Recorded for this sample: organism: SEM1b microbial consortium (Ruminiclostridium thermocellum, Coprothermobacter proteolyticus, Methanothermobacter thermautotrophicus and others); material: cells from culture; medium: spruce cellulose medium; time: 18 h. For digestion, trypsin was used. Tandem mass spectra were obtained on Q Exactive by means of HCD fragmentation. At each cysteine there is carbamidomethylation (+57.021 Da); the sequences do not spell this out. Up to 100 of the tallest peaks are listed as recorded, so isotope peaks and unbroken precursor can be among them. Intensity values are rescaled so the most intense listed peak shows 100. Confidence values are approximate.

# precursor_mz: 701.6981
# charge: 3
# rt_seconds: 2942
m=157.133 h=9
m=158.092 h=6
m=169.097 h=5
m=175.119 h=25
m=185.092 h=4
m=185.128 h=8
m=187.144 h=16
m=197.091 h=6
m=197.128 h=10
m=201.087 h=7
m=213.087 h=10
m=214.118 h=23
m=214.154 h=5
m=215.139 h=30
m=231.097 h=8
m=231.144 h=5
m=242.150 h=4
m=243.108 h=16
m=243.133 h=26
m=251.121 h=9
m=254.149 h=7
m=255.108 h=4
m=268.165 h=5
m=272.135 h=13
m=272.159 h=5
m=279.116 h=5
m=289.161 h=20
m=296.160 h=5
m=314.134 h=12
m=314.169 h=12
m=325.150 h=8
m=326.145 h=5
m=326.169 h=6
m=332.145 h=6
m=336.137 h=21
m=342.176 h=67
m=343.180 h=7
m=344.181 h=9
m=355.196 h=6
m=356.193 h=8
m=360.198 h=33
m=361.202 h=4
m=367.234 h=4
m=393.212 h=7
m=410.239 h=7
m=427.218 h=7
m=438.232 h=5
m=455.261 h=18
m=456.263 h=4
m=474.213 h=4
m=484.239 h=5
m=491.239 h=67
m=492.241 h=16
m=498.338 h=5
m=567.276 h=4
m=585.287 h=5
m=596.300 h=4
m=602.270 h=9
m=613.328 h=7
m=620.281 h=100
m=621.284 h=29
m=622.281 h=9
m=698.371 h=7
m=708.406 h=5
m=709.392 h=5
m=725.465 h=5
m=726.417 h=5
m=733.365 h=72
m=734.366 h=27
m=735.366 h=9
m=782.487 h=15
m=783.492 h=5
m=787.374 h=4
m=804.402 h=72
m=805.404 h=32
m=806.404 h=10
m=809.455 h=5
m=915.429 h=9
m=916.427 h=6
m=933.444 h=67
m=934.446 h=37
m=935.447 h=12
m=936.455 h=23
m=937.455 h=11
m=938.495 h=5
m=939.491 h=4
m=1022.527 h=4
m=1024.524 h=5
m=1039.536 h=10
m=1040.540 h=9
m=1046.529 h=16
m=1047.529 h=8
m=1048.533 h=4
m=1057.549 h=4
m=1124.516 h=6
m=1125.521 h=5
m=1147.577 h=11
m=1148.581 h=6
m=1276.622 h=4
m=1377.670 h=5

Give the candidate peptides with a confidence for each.
1. VNQIGTLTETLEAIEMANR	very strong

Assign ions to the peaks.
175.119	y1
289.161	y2
360.198	y3
491.239	y4
620.281	y5
733.365	y6
804.402	y7
933.444	y8
1046.529	y9
1147.577	y10
1276.622	y11
1377.670	y12
214.118	b2
342.176	b3
455.261	b4
613.328	b6
726.417	b7
1057.549	b10
158.092	y1-NH3
272.135	y2-NH3
474.213	y4-NH3
602.270	y5-H2O
787.374	y7-NH3
915.429	y8-H2O
197.091	b2-NH3
325.150	b3-NH3
438.232	b4-NH3
596.300	b6-NH3
708.406	b7-H2O
709.392	b7-NH3
809.455	b8-H2O
938.495	b9-H2O
1039.536	b10-H2O
157.133	internal-AI-CO
185.128	internal-AI
187.144	internal-TL-CO
197.128	internal-TL-H2O
201.087	internal-EA
213.087	internal-TE-H2O
214.154	internal-QI-CO
215.139	internal-TL
231.097	internal-TE
242.150	internal-QI
243.108	internal-NQ
243.133	internal-LE
254.149	internal-IGT-H2O
272.159	internal-IGT
296.160	internal-LEA-H2O
314.134	internal-TET-H2O
314.169	internal-LEA
326.169	internal-LTE-H2O
332.145	internal-TET
344.181	internal-LTE
356.193	internal-NQI
343.180	b3 isotope
361.202	y3 isotope
456.263	b4 isotope
492.241	y4 isotope
621.284	y5 isotope
622.281	y5 2nd isotope
734.366	y6 isotope
735.366	y6 2nd isotope
805.404	y7 isotope
806.404	y7 2nd isotope
916.427	y8-H2O isotope
934.446	y8 isotope
935.447	y8 2nd isotope
939.491	b9-H2O isotope
1040.540	b10-H2O isotope
1047.529	y9 isotope
1048.533	y9 2nd isotope
1148.581	y10 isotope

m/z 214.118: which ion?
Peak m/z 214.118 -> b2: the first 2 residues (VN), charge 1+.

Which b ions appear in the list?
b2, b3, b4, b6, b7 and b10.

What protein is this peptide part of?
Enolase (eno, L7VLP4, Thermoclostridium stercorarium), residues 347 to 365.

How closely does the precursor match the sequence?
The mass error is +2.2 ppm, as the calculated m/z is 701.6965.